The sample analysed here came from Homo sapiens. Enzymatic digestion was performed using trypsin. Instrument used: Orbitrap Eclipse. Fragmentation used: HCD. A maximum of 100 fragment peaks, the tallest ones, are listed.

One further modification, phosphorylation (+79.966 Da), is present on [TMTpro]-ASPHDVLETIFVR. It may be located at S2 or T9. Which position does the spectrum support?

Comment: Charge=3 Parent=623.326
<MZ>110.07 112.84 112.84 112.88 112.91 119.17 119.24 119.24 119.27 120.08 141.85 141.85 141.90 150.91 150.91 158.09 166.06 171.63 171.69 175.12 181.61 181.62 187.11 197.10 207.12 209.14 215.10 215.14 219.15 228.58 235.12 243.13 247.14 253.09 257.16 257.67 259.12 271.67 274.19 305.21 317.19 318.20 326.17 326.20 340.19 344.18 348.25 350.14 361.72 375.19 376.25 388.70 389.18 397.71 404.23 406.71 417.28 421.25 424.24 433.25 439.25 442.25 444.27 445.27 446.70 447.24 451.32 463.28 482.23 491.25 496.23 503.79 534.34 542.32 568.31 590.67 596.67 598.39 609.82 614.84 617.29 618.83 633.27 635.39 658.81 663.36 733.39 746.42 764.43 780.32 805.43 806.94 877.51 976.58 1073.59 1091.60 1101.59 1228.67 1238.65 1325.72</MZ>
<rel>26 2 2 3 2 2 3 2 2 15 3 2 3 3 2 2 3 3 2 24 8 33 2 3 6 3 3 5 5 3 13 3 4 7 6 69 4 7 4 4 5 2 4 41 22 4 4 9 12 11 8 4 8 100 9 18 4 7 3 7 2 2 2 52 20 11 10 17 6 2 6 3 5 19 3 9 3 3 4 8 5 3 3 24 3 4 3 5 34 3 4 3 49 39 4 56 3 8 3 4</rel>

So it is S2: [TMTpro]-AS[Phospho]PHDVLETIFVR. y7 at 877.51, y8 at 976.58 and y9 at 1091.60 will fit S2 but will not fit T9.

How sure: 0.99
Labelled peaks:
Imm-H: 110.07
Imm-F: 120.08
y1-NH3: 158.09
y1: 175.12
internal DV-CO: 187.11
internal PH-CO: 207.12
internal DV: 215.10
internal TI: 215.14
internal FV-CO: 219.15
internal PH: 235.12
internal LE: 243.13
internal FV: 247.14
internal HD: 253.09
y2-NH3: 257.16
y2: 274.19
whole tag: 305.21
y5++: 318.20
internal LET-H2O: 326.17
b4-H3PO4++: 340.19
internal LET: 344.18
a1: 348.25
internal PHD: 350.14
b1: 376.25
b4++: 389.18
b5-H3PO4++: 397.71
y3-NH3: 404.23
y3: 421.25
b2-H3PO4: 445.27
b5++: 446.70
b6-H3PO4++: 447.24
internal ETIF: 491.25
b6++: 496.23
b7-H3PO4++: 503.79
y4: 534.34
b3-H3PO4: 542.32
b8-H3PO4++: 568.31
p-H3PO4+++: 590.67
y10++: 614.84
b8++: 617.29
b9-H3PO4++: 618.83
y5: 635.39
b9-H2O++: 658.81
y11++: 663.36
y6-H2O: 746.42
y6: 764.43
y7: 877.51
y8: 976.58
y9-H2O: 1073.59
y9: 1091.60
y10: 1228.67
y11: 1325.72